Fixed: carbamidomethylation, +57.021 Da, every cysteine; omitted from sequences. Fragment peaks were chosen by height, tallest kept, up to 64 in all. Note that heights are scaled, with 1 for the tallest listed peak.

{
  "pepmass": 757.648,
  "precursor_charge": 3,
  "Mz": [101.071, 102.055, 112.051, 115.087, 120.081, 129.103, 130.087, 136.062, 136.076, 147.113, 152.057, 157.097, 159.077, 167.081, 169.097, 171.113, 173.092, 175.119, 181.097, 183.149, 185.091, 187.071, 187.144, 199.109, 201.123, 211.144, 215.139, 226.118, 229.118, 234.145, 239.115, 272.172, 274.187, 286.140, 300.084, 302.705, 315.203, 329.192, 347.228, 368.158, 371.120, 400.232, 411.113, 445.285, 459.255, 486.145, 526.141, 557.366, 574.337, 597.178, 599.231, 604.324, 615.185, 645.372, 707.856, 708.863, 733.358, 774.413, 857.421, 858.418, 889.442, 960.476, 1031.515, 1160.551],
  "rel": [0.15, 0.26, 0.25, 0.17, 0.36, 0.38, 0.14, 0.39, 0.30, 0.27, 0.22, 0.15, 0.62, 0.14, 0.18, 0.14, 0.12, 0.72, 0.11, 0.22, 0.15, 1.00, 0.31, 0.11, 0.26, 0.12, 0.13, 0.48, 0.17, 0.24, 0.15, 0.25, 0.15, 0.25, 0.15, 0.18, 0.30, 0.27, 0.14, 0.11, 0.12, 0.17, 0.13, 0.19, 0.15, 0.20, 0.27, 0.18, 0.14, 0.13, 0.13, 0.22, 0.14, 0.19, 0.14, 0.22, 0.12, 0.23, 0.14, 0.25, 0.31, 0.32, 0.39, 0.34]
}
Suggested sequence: DAVEDS[Phospho]DDAIEAADEAEAAKR (99%)
Mods: phosphorylation on S6; Monoisotopic mass: 2269.9224 Da; Bond coverage: 11 of 20; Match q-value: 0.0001; Protein: Peroxisomal ATPase PEX1 (NCU01809, Q1K540); Residues: 92-112; Measured neutral mass: 2269.922 Da; Residues the ladder does not order: D1-A2, E4-I10, A18-K20
Labelled peaks: 175.119 (y1), 445.285 (y4), 574.337 (y5), 645.372 (y6), 774.413 (y7), 889.442 (y8), 960.476 (y9), 1031.515 (y10), 1160.551 (y11), 187.071 (b2), 286.140 (b3), 599.231 (b6-H3PO4), 159.077 (a2), 102.055 (immonium E)

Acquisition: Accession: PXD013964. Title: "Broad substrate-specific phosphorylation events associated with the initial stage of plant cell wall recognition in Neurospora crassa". The sample is from Neurospora crassa. Sample conditions: strain: FGSC 2489; genotype: wild type; medium: Vogel's salts, pre-grown on 2% sucrose; treatment: cellobiose; dose: 0.5%; time: 2 minute; extract: IMAC phosphopeptide enrichment. The peptides come from proteins digested with trypsin. The instrument in this experiment was Q Exactive.